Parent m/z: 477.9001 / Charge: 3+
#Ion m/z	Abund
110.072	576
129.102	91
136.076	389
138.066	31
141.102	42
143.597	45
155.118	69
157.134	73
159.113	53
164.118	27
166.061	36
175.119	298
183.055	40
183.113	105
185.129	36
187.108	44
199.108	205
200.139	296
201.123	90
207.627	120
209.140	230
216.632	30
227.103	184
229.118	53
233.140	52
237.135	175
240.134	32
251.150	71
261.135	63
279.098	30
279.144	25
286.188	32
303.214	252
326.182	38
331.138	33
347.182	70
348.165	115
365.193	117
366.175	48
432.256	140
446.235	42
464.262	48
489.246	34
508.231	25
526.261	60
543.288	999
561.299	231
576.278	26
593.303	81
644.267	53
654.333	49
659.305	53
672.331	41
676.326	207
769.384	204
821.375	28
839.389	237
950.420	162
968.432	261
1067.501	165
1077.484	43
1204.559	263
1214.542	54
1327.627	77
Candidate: NLHVEYDEEKR
ID confidence: 99%
Modified residues: none; Elemental formula: C61H94N18O22; Error: -0.4 ppm; Order not shown by the fragments: N1-L2
Marked peaks:
y4-H2O: 543.288
immonium H: 110.072
immonium Y: 136.076
y1: 175.119
a2: 200.139
y9: 1204.559
y7: 968.432
y2: 303.214
y6: 839.389
y4: 561.299
HV-CO internal: 209.140
y5: 676.326
HV internal: 237.135
y8: 1067.501
y7-H2O: 950.420
y3: 432.256
y3-H2O++: 207.627
b3: 365.193
b3-NH3: 348.165
VE-CO internal: 201.123
b5: 593.303
LH internal: 251.150
b3-H2O: 347.182
VE internal: 229.118
y5-NH3: 659.305
HVE internal: 366.175
b4: 464.262
y2-NH3++: 143.597
y2-NH3: 286.188
YD internal: 279.098
y3++: 216.632
y6-H2O: 821.375
b5-NH3: 576.278

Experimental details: Species in the dataset: Spodoptera frugiperda and Trichoplusia ni. Conditions of this sample: strain: Sf21; material: cells; extract: tryptic peptides, high pH reversed-phase prefractionated; method: MaxQuant Andromeda peak list, HCD FTMS. The digest was prepared with trypsin. These are deconvoluted peaks, so an ion of higher charge, the precursor included, can appear at its 1+ m/z.